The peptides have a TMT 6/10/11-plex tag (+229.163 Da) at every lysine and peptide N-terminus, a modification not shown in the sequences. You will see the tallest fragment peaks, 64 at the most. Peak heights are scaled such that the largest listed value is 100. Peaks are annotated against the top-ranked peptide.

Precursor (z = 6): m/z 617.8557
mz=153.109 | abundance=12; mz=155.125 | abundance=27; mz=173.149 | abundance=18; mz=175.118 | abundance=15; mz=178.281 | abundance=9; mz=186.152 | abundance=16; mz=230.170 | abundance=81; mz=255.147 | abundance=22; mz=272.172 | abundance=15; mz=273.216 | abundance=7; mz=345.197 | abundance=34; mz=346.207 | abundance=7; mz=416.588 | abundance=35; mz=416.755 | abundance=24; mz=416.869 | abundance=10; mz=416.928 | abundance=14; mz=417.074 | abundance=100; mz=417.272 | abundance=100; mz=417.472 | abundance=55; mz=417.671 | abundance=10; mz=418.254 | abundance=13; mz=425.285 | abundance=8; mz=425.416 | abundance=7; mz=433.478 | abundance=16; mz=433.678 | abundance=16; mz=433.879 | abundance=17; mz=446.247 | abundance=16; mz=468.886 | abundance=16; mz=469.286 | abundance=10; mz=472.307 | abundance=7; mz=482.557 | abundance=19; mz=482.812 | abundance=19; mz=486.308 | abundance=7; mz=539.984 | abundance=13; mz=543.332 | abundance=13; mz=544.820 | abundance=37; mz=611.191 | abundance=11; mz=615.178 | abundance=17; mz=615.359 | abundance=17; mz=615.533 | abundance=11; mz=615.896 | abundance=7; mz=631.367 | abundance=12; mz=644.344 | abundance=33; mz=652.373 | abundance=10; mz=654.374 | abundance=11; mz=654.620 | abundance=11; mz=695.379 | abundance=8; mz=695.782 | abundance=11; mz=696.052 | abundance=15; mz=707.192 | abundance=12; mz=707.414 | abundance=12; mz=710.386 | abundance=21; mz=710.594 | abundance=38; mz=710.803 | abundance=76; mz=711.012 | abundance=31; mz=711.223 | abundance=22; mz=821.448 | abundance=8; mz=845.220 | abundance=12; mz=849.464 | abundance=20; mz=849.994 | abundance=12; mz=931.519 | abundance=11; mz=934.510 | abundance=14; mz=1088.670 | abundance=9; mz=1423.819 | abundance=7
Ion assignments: 175.118 y1, 272.172 y2, 644.344 y6, 544.820 y8 2+, 539.984 y11 3+, 849.464 y17 3+, 345.197 b1, 446.247 b2, 486.308 b5 2+, 543.332 b6 2+, 255.147 y2-NH3, 418.254 a2, 230.170 intact tag
Peptide call: DTPAKNAQKSNQNGKDSKPSSTPR [highly likely, 90%]
Modifications: only the fixed ones
Formula: C143[13C]20H274N41[15N]5O50
Calculated mass: 3701.0835 Da
Precursor mass error: +1.9 ppm
Explained intensity: 24%
Protein: Nucleophosmin (NPM1, P06748)
Residues whose order the peaks leave open: P3-K5, Q8-N13, G14-D16, S17-K18, P19-T22

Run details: Species listed for the study: Homo sapiens and Rattus norvegicus. Enzyme: Arg-C. Fragmentation by HCD; spectra measured on Orbitrap Fusion Lumos.